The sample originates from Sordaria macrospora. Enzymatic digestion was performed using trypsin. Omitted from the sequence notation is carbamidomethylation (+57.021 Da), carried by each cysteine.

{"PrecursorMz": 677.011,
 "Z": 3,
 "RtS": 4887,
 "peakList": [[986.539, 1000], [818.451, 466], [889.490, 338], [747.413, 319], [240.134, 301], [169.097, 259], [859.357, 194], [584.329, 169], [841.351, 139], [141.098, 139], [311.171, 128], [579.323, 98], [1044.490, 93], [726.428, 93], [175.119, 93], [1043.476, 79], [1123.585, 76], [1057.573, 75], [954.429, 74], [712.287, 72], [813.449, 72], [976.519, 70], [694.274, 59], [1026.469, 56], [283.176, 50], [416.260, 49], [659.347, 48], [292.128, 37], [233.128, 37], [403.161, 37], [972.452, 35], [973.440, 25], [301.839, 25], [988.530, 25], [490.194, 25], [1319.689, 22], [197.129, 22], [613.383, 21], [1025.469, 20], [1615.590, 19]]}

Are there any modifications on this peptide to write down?
No modifications to list.

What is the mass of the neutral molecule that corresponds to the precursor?
Take the m/z, subtract 1.00728, multiply what remains by 3, and you get 2028.011 Da.

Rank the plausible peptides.
FGSEYGAFLAPAAAPYLQR (prob. 99%)

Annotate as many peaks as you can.
y1 175.119
y3 416.260
y4 579.323
y6 747.413
y7 818.451
y8 889.490
y9 986.539
y10 1057.573
b3 292.128
b7 712.287
b8 859.357
b9 972.452
b10 1043.476
y5-17 659.347
b4-18 403.161
b7-18 694.274
b8-18 841.351
b9-18 954.429
b10-18 1025.469
int AP 169.097
int APA 240.134
int APAA 311.171

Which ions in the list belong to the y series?
y1, y3, y4, y6, y7, y8, y9 and y10.

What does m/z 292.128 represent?
It is b3 at m/z 292.128: the first 3 residues (FGS), charge 1+.

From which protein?
TNT domain-containing protein (SMACR_01206, A0A8S8ZUK3), residues 153 to 171.

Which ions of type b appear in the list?
b3, b7, b8, b9 and b10.